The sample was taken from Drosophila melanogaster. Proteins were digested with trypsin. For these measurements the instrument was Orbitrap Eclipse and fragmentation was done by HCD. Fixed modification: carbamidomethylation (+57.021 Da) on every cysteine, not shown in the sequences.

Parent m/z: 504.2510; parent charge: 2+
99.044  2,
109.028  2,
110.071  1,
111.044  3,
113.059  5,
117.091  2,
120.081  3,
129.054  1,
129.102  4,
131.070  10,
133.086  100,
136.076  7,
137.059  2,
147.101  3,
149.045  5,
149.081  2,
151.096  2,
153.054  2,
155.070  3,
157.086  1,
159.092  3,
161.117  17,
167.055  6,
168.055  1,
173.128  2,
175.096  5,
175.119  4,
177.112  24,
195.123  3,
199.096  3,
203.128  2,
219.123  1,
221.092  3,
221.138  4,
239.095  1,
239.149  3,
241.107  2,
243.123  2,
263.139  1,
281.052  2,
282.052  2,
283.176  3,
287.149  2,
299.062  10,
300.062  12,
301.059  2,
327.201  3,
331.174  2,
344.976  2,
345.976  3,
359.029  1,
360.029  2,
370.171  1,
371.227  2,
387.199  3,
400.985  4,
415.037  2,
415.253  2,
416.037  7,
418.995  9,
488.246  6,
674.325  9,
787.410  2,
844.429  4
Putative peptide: YGLWTPDR - strong
Mods: none
Backbone bonds with an ion: 6 of 7
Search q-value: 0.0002
Neutral mass: 1006.487 Da
Peak identities:
- 175.119: y1
- 387.199: y3
- 488.246: y4
- 674.325: y5
- 787.410: y6
- 844.429: y7
- 221.092: b2
- 370.171: y3-NH3
- 136.076: Imm-Y
- 159.092: Imm-W